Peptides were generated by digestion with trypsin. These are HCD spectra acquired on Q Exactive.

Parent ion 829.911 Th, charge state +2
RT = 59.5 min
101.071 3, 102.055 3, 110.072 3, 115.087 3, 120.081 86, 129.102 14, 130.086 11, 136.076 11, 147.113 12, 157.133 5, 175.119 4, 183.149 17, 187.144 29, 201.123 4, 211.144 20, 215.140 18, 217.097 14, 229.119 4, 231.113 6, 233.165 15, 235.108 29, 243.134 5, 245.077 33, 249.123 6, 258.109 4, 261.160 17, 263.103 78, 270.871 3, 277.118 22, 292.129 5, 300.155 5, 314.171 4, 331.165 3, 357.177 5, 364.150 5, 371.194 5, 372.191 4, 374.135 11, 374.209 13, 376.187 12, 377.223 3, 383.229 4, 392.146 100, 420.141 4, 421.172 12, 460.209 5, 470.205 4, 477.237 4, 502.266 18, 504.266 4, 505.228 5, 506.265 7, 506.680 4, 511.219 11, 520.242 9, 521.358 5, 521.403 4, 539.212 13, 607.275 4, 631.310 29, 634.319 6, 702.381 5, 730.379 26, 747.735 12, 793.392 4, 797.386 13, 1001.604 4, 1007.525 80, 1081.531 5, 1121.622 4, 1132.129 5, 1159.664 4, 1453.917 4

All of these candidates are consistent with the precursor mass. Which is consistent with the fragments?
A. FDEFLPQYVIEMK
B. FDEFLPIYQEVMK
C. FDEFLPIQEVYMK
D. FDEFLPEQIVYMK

B - FDEFLPIYQEVMK. Matched fragment ions of the b and y series: 6 for A, 10 for B, 7 for C and 6 for D.

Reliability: very strong
Marked peaks: {"b3": 392.146, "F immonium": 120.081, "y8": 1007.525, "b2": 263.103, "int(DE)": 245.077, "int(PIYQE)": 631.310, "a2": 235.108, "int(PIYQEV)": 730.379, "int(EF)": 277.118, "int(LP)": 211.144, "int(PIYQ)": 502.266, "int(LP-CO)": 183.149, "int(FL)": 261.160, "int(FL-CO)": 233.165, "y1-H2O": 129.102, "int(PIY)": 374.209, "y6": 797.386, "b4": 539.212, "y1": 147.113, "int(YQE)": 421.172, "b3-H2O": 374.135, "y1-NH3": 130.086, "Y immonium": 136.076, "a4": 511.219, "int(YQEV)": 520.242, "y4": 506.265, "int(EF-CO)": 249.123, "y5": 634.319, "int(DEFL)": 505.228, "a3": 364.150, "int(QEV)": 357.177, "int(YQ)": 292.129, "int(EV-CO)": 201.123, "y8^2": 504.266, "int(QE)": 258.109, "int(EV)": 229.119, "y3": 377.223, "E immonium": 102.055, "Q immonium": 101.071}